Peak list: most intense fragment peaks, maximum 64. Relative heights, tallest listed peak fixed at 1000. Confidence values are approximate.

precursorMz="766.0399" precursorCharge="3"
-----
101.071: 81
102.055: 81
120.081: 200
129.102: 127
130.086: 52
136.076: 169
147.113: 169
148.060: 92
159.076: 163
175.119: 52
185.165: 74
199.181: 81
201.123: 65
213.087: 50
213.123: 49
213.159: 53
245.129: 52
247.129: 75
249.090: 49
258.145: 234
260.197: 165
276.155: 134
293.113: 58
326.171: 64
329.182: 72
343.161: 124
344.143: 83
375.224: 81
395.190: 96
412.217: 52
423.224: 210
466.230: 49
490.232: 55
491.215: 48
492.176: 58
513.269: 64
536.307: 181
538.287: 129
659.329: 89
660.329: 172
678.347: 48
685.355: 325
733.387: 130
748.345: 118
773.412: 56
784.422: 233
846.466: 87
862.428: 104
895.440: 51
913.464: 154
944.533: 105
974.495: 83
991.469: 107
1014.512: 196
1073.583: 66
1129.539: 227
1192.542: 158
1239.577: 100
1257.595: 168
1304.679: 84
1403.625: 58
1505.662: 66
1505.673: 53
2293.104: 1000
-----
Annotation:
m/z 101.07: Q immonium
m/z 102.06: E immonium
m/z 120.08: F immonium
m/z 129.10: y1-H2O+
m/z 130.09: y1-NH3+
m/z 136.08: Y immonium
m/z 147.11: y1+
m/z 159.08: b2+
m/z 249.09: TM(ox) internal
m/z 258.15: b3+
m/z 260.20: y2+
m/z 329.18: b4+
m/z 375.22: y3+
m/z 412.22: b5-H2O+
m/z 490.23: LTM(ox)Q internal
m/z 492.18: TM(ox)QD internal
m/z 513.27: b6-H2O+
m/z 538.29: y4+
m/z 660.33: b7-H2O+
m/z 678.35: b7+
m/z 685.36: y5+
m/z 773.41: b8-H2O+
m/z 784.42: y6+
m/z 913.46: y7+
m/z 1014.51: y8+
m/z 1129.54: y9+
m/z 1239.58: y10-H2O+
m/z 1257.60: y10+
m/z 1505.67: y12+
Call: TGVATTFLTM(ox)QDTEVFYDLK
Reliability: firm, 99%
Modified residues: oxidation on M10
Elemental formula: C103H158N22O35S
Calculated mass: 2295.0981 Da
Matched intensity: 48%
Order taken from the database: T1-G2, T5-F7, T9-M10

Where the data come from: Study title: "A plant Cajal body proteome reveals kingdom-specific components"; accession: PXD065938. Sample organism: Nicotiana benthamiana. Proteins were subjected to digestion with trypsin. Multiply charged fragments may be listed at their singly charged m/z, since the data were charge-deconvoluted.